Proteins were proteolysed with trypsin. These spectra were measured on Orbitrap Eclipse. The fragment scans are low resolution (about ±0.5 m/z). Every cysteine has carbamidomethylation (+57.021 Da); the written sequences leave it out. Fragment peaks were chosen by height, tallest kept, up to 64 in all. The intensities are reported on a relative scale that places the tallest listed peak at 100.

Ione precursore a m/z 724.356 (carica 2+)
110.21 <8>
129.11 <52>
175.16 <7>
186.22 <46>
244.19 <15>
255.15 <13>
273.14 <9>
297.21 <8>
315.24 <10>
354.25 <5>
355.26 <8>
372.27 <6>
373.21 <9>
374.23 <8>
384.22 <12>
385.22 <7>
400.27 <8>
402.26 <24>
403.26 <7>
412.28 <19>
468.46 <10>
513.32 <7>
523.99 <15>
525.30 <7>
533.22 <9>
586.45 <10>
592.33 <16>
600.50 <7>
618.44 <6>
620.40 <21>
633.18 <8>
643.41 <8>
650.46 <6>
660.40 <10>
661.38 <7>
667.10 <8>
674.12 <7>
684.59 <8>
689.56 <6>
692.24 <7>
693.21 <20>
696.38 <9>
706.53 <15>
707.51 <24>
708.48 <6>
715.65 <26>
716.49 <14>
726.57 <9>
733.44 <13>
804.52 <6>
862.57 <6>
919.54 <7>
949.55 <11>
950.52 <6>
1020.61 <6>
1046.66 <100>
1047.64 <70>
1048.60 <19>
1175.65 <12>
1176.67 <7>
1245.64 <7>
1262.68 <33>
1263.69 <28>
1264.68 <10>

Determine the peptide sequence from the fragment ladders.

At charge 2+, a precursor m/z of 724.356 gives a neutral mass of 1446.697 Da.

y series, C-terminal end first, starting from the mass of water plus a proton (19.018):
y1 175.16: +156.14 = R
y? 533.22: +358.06 = a gap (residues unknown)
y? 620.40: +87.18 = S
y? 733.44: +113.04 = L/I
y? 862.57: +129.13 = E
y? 949.55: +86.98 = S
y? 1046.66: +97.11 = P
y? 1175.65: +128.99 = E
y? 1262.68: +87.03 = S
Step from the final y ion to the whole peptide (MH+): 185.02 = maybe A + N, or G + K/Q; order not shown

b series, reading in from the N-terminus, initial value a proton (1.007):
b2 186.22: +185.21 = maybe A + N, or G + K/Q; order not shown
b3 273.14: +86.92 = S
b4 402.26: +129.12 = E
b6 586.45: +184.19 = maybe A + L/I, or P + S; order not shown
b? 1176.67: +590.22 = a gap (residues unknown)
Delta mass, final b ion to full peptide (MH+ minus water): 253.02 = maybe P + R; order not shown

From b 1176.67, y 533.22 and the neutral mass: 261.18 = maybe C(+57.02) + T, or F + N, or M(+15.99) + N; order not shown
From b 1176.67, y 175.16 and the neutral mass: 96.88 = P

Combined: [gap 185.21]SEPSELS[gap 261.18]PR. These steps give only the mass of each gap. L = Leu or Ile.

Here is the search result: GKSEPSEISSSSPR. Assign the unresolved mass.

GK accounts for the 185.21 gap (calc. 185.116).
SSS accounts for the 261.18 gap (calc. 261.096).
Peptide mass: 1446.695 Da (calculated).

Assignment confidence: 0.99
Assignments: y1 175.16 | b2 186.22 | b3-H2O or y2-NH3 255.15 | b3 273.14 | b4-H2O 384.22 | b4 402.26 | b4 13C 403.26 | y10++ 523.99 | y5 533.22 | b6 586.45 | y6 620.40 | p-H2O++ 715.65 | y7 733.44 | y8 862.57 | y9 949.55 | y9 13C 950.52 | y10 1046.66 | y10 13C 1047.64 | y11 1175.65 | b12 1176.67 | y12 1262.68 | y12 13C 1263.69